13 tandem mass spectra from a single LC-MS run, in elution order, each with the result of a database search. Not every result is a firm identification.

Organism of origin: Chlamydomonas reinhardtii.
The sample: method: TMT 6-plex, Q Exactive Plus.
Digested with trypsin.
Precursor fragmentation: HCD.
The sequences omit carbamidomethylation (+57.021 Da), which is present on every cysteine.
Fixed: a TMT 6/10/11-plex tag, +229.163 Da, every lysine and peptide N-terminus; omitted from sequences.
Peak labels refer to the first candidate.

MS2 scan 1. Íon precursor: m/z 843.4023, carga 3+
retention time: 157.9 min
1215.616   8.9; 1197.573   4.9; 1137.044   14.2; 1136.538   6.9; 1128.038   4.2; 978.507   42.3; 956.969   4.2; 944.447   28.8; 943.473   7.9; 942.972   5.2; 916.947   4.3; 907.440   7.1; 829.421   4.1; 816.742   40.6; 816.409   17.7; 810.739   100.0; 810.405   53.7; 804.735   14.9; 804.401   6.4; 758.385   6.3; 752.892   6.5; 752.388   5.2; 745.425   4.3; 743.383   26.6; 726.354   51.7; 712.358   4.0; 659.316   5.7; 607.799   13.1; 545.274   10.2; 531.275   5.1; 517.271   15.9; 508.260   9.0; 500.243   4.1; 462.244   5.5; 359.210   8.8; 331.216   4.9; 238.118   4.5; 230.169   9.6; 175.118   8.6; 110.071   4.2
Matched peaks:
175.118 y1 +R
517.271 y5
978.507 y10
359.210 b1 +E
545.274 b3 +GE
659.316 b5 +GG
758.385 b6 +V
829.421 b7 +A
944.447 b8 +D
607.799 b11 2+ +GGR
500.243 y5-NH3
531.275 y11-H3PO4 2+
1215.616 y13-H3PO4
743.383 y16-H3PO4 2+
942.972 y21-H3PO4 2+
1197.573 b11-NH3
726.354 b14-H3PO4 2+
907.440 b18-H3PO4 2+
956.969 b19-H3PO4 2+
1128.038 b23-H3PO4 2+
331.216 a1
810.405 precursor-H3PO4 3+
462.244 internal PAGHV
110.071 imm. H
230.169 cleaved tag
810.739 precursor-H3PO4 3+ isotope
943.473 y21-H3PO4 2+ isotope
Candidates:
* EGEGGVADGGRPGT[Phospho]PAGHVPSASR selected as M+1 | 99%
Calculated monoisotopic mass: 2526.1815 Da
Species: Chlamydomonas reinhardtii

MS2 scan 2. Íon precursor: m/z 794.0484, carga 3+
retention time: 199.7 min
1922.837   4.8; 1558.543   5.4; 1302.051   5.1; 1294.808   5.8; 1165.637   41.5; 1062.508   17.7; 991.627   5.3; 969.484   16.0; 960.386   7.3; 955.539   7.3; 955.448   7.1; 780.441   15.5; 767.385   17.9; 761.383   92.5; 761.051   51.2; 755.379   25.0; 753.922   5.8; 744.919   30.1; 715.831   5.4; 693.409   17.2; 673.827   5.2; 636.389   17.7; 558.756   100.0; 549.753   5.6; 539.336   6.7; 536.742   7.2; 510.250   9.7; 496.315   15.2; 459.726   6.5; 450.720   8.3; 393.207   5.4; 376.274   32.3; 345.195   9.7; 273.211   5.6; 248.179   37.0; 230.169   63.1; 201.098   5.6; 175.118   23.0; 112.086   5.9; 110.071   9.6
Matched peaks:
376.274 y1 +K
539.336 y2 +Y
636.389 y3 +P
693.409 y4 +G
780.441 y5 +S
1165.637 y10
345.195 b1 +D
459.726 b7 2+
393.207 b6-H2O 2+
450.720 b7-H2O 2+
558.756 b9-H3PO4 2+
715.831 b13-H3PO4 2+
761.051 precursor-H3PO4 3+
112.086 imm. R-NH3
230.169 cleaved tag
761.383 precursor-H3PO4 3+ isotope
Candidates:
* DTGGSRDT[Phospho]N[Deamidated]GSLGASGPYK selected as M+1 | 90%
Calculated monoisotopic mass: 2378.1157 Da
Species: Chlamydomonas reinhardtii

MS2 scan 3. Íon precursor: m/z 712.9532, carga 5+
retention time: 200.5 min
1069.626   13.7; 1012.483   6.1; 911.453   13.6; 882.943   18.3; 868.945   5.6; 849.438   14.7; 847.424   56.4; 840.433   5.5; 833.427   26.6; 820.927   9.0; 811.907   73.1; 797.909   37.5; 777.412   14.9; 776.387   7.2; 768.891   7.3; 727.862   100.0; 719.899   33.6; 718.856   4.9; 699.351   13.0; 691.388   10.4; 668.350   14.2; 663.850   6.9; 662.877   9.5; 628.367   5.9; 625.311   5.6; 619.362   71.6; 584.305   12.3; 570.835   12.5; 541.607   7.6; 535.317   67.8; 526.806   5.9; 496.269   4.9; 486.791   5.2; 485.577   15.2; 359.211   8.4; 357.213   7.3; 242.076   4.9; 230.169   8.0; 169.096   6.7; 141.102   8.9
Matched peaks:
584.305 y8 2+
668.350 y10 2+ +PA
768.891 y13 2+ +GGS
359.211 b1 +E
496.269 b2 +H
625.311 b3 +E
699.351 b10 2+
727.862 b11 2+ +G
485.577 b11 3+
776.387 b12 2+ +P
811.907 b13 2+ +A
541.607 b13 3+
847.424 b14 2+ +A
882.943 b15 2+ +A
911.453 b16 2+ +G
1012.483 b18 2+ +SD
486.791 y7-H3PO4 2+
1069.626 y8-H3PO4
535.317 y8-H3PO4 2+
570.835 y9-H3PO4 2+
619.362 y10-H3PO4 2+
662.877 y11-H3PO4 2+
691.388 y12-H3PO4 2+
719.899 y13-H3PO4 2+
777.412 y14-H3PO4 2+
820.927 y15-H3PO4 2+
849.438 y16-H3PO4 2+
718.856 b11-H2O 2+
141.102 internal PA-CO
169.096 internal PA
230.169 cleaved tag
Candidates:
* EHEYLRPGGEGPAAAGSDGGSPAPGS[Phospho]LKNSR selected as M+1 | 50%
* EHEYLRPGGEGPAAAGSDGGSPAPGSLKNS[Phospho]R selected as M+1 | 45%
The doubt is over which residue is modified.
Species: Chlamydomonas reinhardtii

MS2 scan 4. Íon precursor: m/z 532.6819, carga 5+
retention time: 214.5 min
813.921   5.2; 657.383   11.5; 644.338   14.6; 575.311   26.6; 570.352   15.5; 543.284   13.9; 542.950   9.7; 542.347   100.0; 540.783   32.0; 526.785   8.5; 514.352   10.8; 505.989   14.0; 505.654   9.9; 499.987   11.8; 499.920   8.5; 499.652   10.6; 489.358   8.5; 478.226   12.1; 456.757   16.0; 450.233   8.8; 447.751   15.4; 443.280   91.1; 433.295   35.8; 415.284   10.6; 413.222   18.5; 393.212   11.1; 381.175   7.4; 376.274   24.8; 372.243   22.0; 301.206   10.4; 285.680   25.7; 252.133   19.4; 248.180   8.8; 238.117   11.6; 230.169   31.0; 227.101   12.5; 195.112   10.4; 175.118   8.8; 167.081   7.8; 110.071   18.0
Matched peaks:
376.274 y1 +K
433.295 y2 +G
570.352 y3 +H
285.680 y3 2+
657.383 y4 +S
456.757 y7 2+ +PSA
301.206 b1 +A
372.243 b2 +A
443.280 b3 +A
542.347 b4 +V
447.751 y7-H2O 2+
526.785 y9-H3PO4 2+
575.311 y10-H3PO4 2+
813.921 y15-H3PO4 2+
415.284 a3
514.352 a4
195.112 internal PP
227.101 internal PE
252.133 internal PPG
381.175 internal PGPE
393.212 internal PPPT
450.233 internal PTPPG
478.226 internal PPGPE
110.071 imm. H
230.169 cleaved tag
Candidates:
* AAAVPPPTPPGPEPS[Phospho]APSASHGK selected as M+1 | 55%
* AAAVPPPTPPGPEPSAPS[Phospho]ASHGK selected as M+1 | 40%
The doubt is over which residue is modified.
Species: Chlamydomonas reinhardtii

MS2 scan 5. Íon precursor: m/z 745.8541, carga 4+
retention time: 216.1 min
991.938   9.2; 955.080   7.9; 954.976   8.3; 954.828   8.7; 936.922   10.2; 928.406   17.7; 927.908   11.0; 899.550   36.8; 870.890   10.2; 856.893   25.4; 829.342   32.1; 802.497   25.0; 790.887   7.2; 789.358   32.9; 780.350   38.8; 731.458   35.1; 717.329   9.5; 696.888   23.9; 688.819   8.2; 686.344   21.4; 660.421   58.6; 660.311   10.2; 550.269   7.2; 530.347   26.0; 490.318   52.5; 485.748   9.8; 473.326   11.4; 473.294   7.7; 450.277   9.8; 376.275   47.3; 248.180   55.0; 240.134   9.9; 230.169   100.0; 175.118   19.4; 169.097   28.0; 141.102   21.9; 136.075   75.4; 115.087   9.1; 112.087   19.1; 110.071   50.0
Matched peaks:
376.275 y1 +K
490.318 y2 +N
660.421 y4 +GL
731.458 y5 +A
802.497 y6 +A
899.550 y7 +P
450.277 y7 2+
473.294 y2-NH3
485.748 b8-H3PO4 2+
550.269 b9-H3PO4 2+
660.311 b11-H3PO4 2+
688.819 b12-H3PO4 2+
717.329 b13-H3PO4 2+
789.358 b15-H3PO4 2+
829.342 b15-H2O 2+
870.890 b16-H3PO4 2+
927.908 b17-H3PO4 2+
991.938 b18-H3PO4 2+
141.102 internal PA-CO
169.097 internal PA
240.134 internal PAA
112.087 imm. R-NH3
136.075 imm. Y
230.169 cleaved tag
928.406 b17-H3PO4 2+ isotope
Candidates:
* GAAS[Phospho]NRSDEYGGGGSYNQPAAGLNK selected as M+1 | 50%
* GAASNRS[Phospho]DEYGGGGSYNQPAAGLNK selected as M+1 | 35%
* GAASNRS[Phospho]DEYGGGGSYN[Deamidated]QPAAGLNK | 10%
Species: Chlamydomonas reinhardtii

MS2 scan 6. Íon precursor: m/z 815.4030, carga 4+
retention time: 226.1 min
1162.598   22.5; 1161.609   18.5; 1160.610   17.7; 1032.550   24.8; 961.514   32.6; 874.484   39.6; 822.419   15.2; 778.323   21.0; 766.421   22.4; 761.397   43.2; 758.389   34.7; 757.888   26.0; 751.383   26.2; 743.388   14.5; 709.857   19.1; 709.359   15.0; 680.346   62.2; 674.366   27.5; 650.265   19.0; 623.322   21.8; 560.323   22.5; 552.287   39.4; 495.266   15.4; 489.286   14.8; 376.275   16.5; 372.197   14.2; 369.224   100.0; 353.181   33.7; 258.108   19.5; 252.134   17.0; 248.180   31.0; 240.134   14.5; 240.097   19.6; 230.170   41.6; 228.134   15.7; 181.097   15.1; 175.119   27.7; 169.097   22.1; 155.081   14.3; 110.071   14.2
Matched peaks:
175.119 y1 +R
369.224 y3 +PP
650.265 y6 +GGS[Phospho]
778.323 y8 +GA
489.286 b3 +TSA
560.323 b4 +A
674.366 b5 +N
761.397 b6 +S
874.484 b7 +L
961.514 b8 +S
1032.550 b9 +A
1160.610 b10 +Q
495.266 y5-H3PO4
552.287 y6-H3PO4
623.322 y7-H3PO4
680.346 y8-H3PO4
751.383 y9-H3PO4
822.419 y10-H3PO4
1162.598 y14-H3PO4
709.359 y17-H3PO4 2+
757.888 y18-H3PO4 2+
743.388 b6-H2O
155.081 internal PG
228.134 internal VQ
240.097 internal QE-H2O
252.134 internal PPG
258.108 internal QE
353.181 internal PPGT
230.170 cleaved tag
709.857 y17-H3PO4 2+ isotope
758.389 y18-H3PO4 2+ isotope
1161.609 b10 isotope
Candidates:
* TSAANSLSAQQEVQPPGTPTAAAAGAGGS[Phospho]PPR selected as M+2 | 98%
Calculated monoisotopic mass: 3255.5724 Da
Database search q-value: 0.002
Species: Chlamydomonas reinhardtii

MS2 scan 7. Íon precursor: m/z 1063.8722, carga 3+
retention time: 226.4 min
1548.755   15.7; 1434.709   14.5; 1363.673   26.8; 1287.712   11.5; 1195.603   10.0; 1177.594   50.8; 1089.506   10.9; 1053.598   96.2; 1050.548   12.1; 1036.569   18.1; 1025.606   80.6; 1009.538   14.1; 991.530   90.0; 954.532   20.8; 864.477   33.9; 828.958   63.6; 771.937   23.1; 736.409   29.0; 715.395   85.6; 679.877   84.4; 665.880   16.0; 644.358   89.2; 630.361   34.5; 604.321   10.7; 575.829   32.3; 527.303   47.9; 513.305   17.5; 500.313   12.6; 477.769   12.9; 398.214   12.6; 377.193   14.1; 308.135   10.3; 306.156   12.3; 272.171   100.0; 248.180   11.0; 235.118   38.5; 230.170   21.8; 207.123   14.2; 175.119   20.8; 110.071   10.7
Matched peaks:
175.119 y1 +R
272.171 y2 +P
1089.506 y11
500.313 b2 +NR
954.532 b8
477.769 b8 2+
1053.598 b9 +V
527.303 b9 2+
575.829 b10 2+ +P
1287.712 b11 +H
644.358 b11 2+
679.877 b12 2+ +A
715.395 b13 2+ +A
771.937 b14 2+ +L
828.958 b15 2+ +N
864.477 b16 2+ +A
1050.548 b19 2+ +WGE
398.214 y4-H3PO4
736.409 y8-H3PO4
991.530 y11-H3PO4
1177.594 y13-H3PO4
1363.673 y14-H3PO4
1434.709 y15-H3PO4
1548.755 y16-H3PO4
1036.569 b9-NH3
1025.606 a9
207.123 internal PH-CO
235.118 internal PH
306.156 internal PHA
377.193 internal PHAA
604.321 internal PHAALN
110.071 imm. H
230.170 cleaved tag
Candidates:
* NRPGTAGAVPHAALNAWGEPSAPAAVGS[Phospho]PR selected as M+1 | 99%
Calculated monoisotopic mass: 3187.5879 Da
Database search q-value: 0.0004
Species: Chlamydomonas reinhardtii

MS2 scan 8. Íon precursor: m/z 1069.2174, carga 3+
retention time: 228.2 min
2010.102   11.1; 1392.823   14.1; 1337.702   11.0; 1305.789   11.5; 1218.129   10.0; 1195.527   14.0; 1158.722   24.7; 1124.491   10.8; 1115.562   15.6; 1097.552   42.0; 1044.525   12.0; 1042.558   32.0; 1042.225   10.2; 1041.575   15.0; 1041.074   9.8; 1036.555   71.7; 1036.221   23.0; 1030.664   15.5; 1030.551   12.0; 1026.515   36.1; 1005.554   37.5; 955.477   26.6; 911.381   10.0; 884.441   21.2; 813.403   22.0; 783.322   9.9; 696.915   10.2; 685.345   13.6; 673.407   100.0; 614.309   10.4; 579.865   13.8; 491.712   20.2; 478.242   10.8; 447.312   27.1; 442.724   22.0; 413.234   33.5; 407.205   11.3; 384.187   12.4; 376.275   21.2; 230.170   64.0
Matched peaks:
376.275 y1 +K
447.312 y2 +A
673.407 y4 +PE
1030.664 y5 +K
1158.722 y7 +GA
579.865 y7 2+
1305.789 y8 +F
1392.823 y9 +S
696.915 y9 2+
2010.102 y15
1005.554 y15 2+
1041.074 y16 2+ +A
783.322 b7
911.381 b8 +Q
1124.491 b11 +AAA
1195.527 b12 +A
413.234 b3-H3PO4
614.309 b6-H3PO4
685.345 b7-H3PO4
813.403 b8-H3PO4
884.441 b9-H3PO4
955.477 b10-H3PO4
1026.515 b11-H3PO4
1097.552 b12-H3PO4
1036.221 precursor-H3PO4 3+
384.187 internal PTGQ
230.170 cleaved tag
1036.555 precursor-H3PO4 3+ isotope
1041.575 y16 2+ isotope
Candidates:
* GGS[Phospho]GSGAQAAAAPTGQSFSFGAKPEAK selected as M+1 | 85%
* GGSGS[Phospho]GAQAAAAPTGQSFSFGAKPEAK selected as M+1 | 15%
The doubt is over which residue is modified.
Calculated monoisotopic mass: 3203.6221 Da
Species: Chlamydomonas reinhardtii

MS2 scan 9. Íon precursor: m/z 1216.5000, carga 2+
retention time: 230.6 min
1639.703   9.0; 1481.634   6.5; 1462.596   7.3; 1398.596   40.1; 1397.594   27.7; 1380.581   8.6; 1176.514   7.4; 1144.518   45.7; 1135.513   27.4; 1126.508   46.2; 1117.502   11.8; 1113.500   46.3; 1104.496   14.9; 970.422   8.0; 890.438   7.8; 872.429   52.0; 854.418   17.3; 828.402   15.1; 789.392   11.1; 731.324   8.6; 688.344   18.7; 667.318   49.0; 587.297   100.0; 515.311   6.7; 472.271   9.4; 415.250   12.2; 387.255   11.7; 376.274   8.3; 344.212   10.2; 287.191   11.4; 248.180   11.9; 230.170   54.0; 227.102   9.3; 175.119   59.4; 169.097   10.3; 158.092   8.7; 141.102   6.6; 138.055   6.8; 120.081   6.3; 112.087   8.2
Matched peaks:
175.119 y1 +R
731.324 y5
287.191 b1 +G
344.212 b2 +G
415.250 b3 +A
472.271 b4 +G
587.297 b5 +D
688.344 b6 +T
789.392 b7 +T
890.438 b8 +T
158.092 y1-NH3
667.318 y5-CH4SO
970.422 y8-CH4SO
872.429 b8-H2O
387.255 a3
112.087 imm. R-NH3
120.081 imm. F
230.170 cleaved tag
Candidates:
* GGAGDTTTPNS[Phospho]ETSDFFM[Oxidation]DR selected as M+1 | 35%
* GGAGDTTTPNSETS[Phospho]DFFM[Oxidation]DR selected as M+1 | 30%
* GGAGDTTTPNSET[Phospho]SDFFM[Oxidation]DR selected as M+1 | 20%
* GGAGDTTT[Phospho]PNSETSDFFM[Oxidation]DR selected as M+1 | 10%
The doubt is over which residue is modified.
Species: Chlamydomonas reinhardtii

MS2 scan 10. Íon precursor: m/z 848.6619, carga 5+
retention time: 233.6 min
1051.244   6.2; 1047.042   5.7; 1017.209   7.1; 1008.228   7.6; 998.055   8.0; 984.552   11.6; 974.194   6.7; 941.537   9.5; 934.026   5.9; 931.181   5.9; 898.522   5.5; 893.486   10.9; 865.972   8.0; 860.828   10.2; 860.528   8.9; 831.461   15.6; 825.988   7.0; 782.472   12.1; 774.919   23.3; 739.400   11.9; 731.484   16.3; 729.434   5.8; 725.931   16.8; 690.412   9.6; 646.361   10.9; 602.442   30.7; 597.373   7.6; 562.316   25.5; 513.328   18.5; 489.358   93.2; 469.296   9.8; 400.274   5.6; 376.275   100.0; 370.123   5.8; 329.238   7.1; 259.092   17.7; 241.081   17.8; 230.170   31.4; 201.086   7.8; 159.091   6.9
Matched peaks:
376.275 y1 +K
489.358 y2 +L
602.442 y3 +L
731.484 y4 +E
860.528 y5 +E
329.238 b1 +V
400.274 b2 +A
562.316 b7 2+
646.361 b9 2+ +PA
739.400 b10 2+ +W
774.919 b11 2+ +A
831.461 b12 2+ +L
1047.042 b16 2+
893.486 b19 3+ +VEK
931.181 b20 3+ +L
974.194 b21 3+ +E
1017.209 b22 3+ +E
469.296 b3-H3PO4
513.328 b7-H3PO4 2+
597.373 b9-H3PO4 2+
690.412 b10-H3PO4 2+
725.931 b11-H3PO4 2+
782.472 b12-H3PO4 2+
825.988 b13-H3PO4 2+
865.972 b13-H2O 2+
934.026 b15-H3PO4 2+
998.055 b16-H3PO4 2+
201.086 internal EA
241.081 internal EE-H2O
259.092 internal EE
729.434 internal EKLE
159.091 imm. W
230.170 cleaved tag
Candidates:
* VAS[Phospho]AAGKPAWALSSEQVEKLEEAEEEELLK selected as M+1 | 99%
Calculated monoisotopic mass: 4237.2582 Da
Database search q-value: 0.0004
Species: Chlamydomonas reinhardtii

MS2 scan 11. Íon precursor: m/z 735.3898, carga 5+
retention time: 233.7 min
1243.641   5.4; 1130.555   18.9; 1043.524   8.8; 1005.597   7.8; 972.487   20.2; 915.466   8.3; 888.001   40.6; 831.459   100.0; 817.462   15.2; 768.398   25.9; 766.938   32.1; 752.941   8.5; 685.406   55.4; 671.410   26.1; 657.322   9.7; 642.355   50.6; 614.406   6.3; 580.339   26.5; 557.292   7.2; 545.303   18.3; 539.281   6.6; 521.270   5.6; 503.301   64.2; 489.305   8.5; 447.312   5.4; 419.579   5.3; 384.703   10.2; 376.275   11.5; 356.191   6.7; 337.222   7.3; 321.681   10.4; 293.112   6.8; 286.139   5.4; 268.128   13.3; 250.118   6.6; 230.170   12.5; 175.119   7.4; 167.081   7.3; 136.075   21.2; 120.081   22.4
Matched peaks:
175.119 y1 +R
545.303 y5
642.355 y6 +P
321.681 y6 2+
1005.597 b5
503.301 b5 2+
580.339 b7 2+ +PG
685.406 b9 2+ +PI
766.938 b10 2+ +Y
831.459 b11 2+ +E
888.001 b12 2+ +L
356.191 y7-H3PO4 2+
768.398 y8-H3PO4
384.703 y8-H3PO4 2+
915.466 y9-H3PO4
972.487 y10-H3PO4
1043.524 y11-H3PO4
1130.555 y12-H3PO4
1243.641 y13-H3PO4
268.128 internal PST-H2O
286.139 internal PST
293.112 internal YE
557.292 internal PSTLSA
657.322 internal PGPIYE
120.081 imm. F
136.075 imm. Y
230.170 cleaved tag
Candidates:
* ESTTKPGPIYELPSTLSAISAGFGS[Phospho]PPTTAR selected as M+1 | 99%
Calculated monoisotopic mass: 3670.8901 Da
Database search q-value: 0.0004
Species: Chlamydomonas reinhardtii

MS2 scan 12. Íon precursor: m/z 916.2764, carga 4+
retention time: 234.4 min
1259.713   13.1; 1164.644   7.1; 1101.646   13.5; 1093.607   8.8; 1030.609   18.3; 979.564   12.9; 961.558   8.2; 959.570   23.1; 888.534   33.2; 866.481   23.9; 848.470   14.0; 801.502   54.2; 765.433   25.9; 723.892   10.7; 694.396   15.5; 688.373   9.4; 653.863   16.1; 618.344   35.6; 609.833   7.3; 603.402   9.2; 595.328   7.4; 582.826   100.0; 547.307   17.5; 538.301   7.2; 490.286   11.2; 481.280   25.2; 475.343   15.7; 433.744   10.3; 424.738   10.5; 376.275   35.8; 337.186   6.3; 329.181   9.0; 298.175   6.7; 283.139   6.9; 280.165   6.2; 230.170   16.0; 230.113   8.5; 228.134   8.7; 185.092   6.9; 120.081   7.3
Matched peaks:
376.275 y1 +K
475.343 y2 +V
603.402 y3 +Q
801.502 y5 +PT
888.534 y6 +S
959.570 y7 +A
1030.609 y8 +A
1101.646 y9 +A
1259.713 y11 +SA
595.328 b3 +YTT
694.396 b4 +V
765.433 b5 +A
866.481 b6 +T
979.564 b7 +L
1093.607 b8 +N
1164.644 b9 +A
848.470 b6-H2O
961.558 b7-H2O
185.092 internal PS
228.134 internal LN
230.113 internal TQ
280.165 internal PSI-H2O
298.175 internal PSI
329.181 internal TLN
230.170 cleaved tag
Candidates:
* YTTVATLNAAASAAVVTIGPSIVSAAAASPTQVK selected as M+2 | 90%
Calculated monoisotopic mass: 3659.0551 Da

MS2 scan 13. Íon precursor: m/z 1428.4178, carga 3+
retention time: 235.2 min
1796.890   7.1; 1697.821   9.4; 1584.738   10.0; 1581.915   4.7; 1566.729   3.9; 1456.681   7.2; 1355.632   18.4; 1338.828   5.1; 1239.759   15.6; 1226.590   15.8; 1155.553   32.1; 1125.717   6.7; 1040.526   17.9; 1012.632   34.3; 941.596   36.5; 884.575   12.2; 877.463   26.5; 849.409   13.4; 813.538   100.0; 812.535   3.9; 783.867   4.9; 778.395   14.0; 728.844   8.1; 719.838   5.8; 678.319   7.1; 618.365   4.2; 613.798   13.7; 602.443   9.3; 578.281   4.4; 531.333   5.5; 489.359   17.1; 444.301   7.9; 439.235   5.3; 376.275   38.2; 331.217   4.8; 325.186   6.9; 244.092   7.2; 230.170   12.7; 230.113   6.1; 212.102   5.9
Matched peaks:
376.275 y1 +K
489.359 y2 +L
602.443 y3 +L
813.538 y5 +PN
884.575 y6 +A
941.596 y7 +G
1012.632 y8 +A
1125.717 y9 +I
1239.759 y10 +N
1338.828 y11 +V
1581.915 y14 +GDA
331.217 b1 +T
444.301 b2 +I
531.333 b3 +S
618.365 b4 +S
778.395 b5 +C
877.463 b6 +V
1040.526 b7 +Y
1155.553 b8 +D
1226.590 b9 +A
1355.632 b10 +E
1456.681 b11 +T
1584.738 b12 +Q
1697.821 b13 +L
1796.890 b14 +V
1566.729 b12-H2O
212.102 internal PN
230.113 internal TQ
244.092 internal DQ
325.186 internal PNL
230.170 cleaved tag
Candidates:
* TISSCVYDAETQLVTATVDQFAAGDAVNIAGAPNLLK selected as M+1 | 98%
Calculated monoisotopic mass: 4281.2244 Da
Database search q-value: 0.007